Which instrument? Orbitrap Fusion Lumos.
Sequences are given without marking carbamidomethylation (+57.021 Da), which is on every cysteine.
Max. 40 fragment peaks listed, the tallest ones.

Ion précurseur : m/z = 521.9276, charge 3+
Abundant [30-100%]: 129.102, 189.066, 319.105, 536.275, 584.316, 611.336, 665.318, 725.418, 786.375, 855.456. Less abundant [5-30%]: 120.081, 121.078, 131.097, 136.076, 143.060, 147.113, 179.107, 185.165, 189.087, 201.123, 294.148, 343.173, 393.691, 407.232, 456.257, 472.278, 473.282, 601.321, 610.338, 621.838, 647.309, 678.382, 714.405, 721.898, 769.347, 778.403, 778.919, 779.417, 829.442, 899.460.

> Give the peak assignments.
{"147.113": "y1 +K", "294.148": "y2 +M(ox)", "407.232": "y3 +L", "536.275": "y4 +E", "665.318": "y5 +E", "778.403": "y6 +L", "343.173": "b3 +ADR", "456.257": "b4 +I", "584.316": "b5 +Q", "786.375": "b7 +SD", "393.691": "b7 2+", "899.460": "b8 +L", "129.102": "y1-H2O", "472.278": "y4-CH4SO", "601.321": "y5-CH4SO", "647.309": "y5-H2O", "714.405": "y6-CH4SO", "829.442": "y7-CH4SO", "769.347": "b7-NH3", "779.417": "y6 M+1"}

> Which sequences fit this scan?
ADRIQSDLEELM(ox)K, 99%

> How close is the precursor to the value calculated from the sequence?
The computed m/z is 521.9276; the error is therefore 0.0 ppm.

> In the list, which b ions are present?
b3, b4, b5, b7 and b8.

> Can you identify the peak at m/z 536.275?
Ion: y4. m/z: 536.275. Corresponds to the last 4 residues (ELMK), charge 1+.

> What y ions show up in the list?
y1, y2, y3, y4, y5 and y6.